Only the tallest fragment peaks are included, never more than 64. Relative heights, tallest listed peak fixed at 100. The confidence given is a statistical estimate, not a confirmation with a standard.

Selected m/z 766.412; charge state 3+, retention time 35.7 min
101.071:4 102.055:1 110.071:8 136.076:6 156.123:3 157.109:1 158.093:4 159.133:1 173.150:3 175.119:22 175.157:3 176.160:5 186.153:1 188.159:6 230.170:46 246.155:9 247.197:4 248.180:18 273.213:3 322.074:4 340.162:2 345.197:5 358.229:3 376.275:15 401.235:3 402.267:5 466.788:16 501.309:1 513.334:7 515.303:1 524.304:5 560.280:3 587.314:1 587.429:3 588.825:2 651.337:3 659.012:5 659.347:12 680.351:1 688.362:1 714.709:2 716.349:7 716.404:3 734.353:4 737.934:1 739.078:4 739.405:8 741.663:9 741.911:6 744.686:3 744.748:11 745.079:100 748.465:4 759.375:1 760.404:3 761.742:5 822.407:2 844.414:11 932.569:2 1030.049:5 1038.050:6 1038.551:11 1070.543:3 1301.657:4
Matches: {"[+229.1629]-K[+229.1629]M[+15.9949]EEEEDESALK[+229.1629]R": "90%"}
Mods: a TMT 6/10/11-plex tag on the N-terminus, a TMT 6/10/11-plex tag on K1, oxidation on M2 and a TMT 6/10/11-plex tag on K12; Formula: C88[13C]12H168N21[15N]3O34S; Intensity explained: 47%; Backbone bonds with an ion: 6 of 12; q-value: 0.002; Protein match: DNA replication licensing factor MCM6 (Mcm6, P97311); Position in protein: 733-745; Protein's organism: Mus musculus; Order taken from the database: M2-E5, S9-K12
Matched peaks: 175.12 -> y1 | 402.27 -> y5²⁺ | 932.57 -> y6 | 466.79 -> y6²⁺ | 524.30 -> y7²⁺ | 588.83 -> y8²⁺ | 587.43 -> b1 | 157.11 -> y1-H2O | 158.09 -> y1-NH3 | 515.30 -> y7-H2O²⁺ | 1301.66 -> b7-CH4SO | 745.08 -> precursor-CH4SO³⁺ | 760.40 -> precursor-H2O³⁺ | 102.06 -> E immonium | 230.17 -> tag ion

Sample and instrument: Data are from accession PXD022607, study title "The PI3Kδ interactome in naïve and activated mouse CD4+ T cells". Sample origin: Mus musculus. Sample details: material: CD4+ T cell blasts; extract: streptavidin affinity purification; mixed: p110δ-AviTag vs control pull-down, unstimulated vs TCR-stimulated. Proteins were cut into peptides with trypsin. Spectra were acquired by HCD fragmentation; the instrument was Q Exactive Plus.